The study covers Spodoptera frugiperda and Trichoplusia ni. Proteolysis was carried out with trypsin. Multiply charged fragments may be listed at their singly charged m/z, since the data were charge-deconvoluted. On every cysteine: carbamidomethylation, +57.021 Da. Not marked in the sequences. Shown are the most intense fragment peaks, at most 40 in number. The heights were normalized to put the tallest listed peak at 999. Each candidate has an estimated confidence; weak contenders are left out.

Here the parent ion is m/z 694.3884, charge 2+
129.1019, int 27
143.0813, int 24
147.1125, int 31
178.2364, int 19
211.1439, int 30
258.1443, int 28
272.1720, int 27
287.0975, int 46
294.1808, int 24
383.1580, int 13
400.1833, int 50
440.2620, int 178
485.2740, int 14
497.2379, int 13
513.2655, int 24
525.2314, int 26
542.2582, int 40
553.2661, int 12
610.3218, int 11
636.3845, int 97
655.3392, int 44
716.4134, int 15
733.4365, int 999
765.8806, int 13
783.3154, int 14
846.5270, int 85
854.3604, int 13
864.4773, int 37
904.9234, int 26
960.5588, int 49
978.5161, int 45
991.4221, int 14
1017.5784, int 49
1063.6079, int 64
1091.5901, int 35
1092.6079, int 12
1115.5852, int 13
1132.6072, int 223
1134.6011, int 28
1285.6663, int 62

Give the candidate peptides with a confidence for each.
AALN(deam)GNLPPVPAPR - very strong, 99%

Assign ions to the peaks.
272.1720 [y2 +PR]; 440.2620 [y4 +PA]; 636.3845 [y6 +PV]; 733.4365 [y7 +P]; 846.5270 [y8 +L]; 960.5588 [y9 +N]; 1017.5784 [y10 +G]; 1132.6072 [y11 +N(deam)]; 143.0813 [b2 +AA]; 542.2582 [b6]; 655.3392 [b7 +L]; 716.4134 [y7-NH3]; 1115.5852 [y11-NH3]; 525.2314 [b6-NH3]; 211.1439 [LP internal]; 287.0975 [N(deam)GN internal]; 294.1808 [PPV internal]; 400.1833 [LN(deam)GN internal]

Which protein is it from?
Uncharacterized protein LOC113492663 (LOC113492663, A0A7E5VCN3, Trichoplusia ni), residues 431 to 444.

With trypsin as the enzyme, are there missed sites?
The peptide contains none.

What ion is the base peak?
At m/z 733.4365 the ion is y7, which denotes the last 7 residues (PPVPAPR), charge 1+.

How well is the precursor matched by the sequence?
The calculated value is m/z 694.3883, and the resulting error is +0.2 ppm.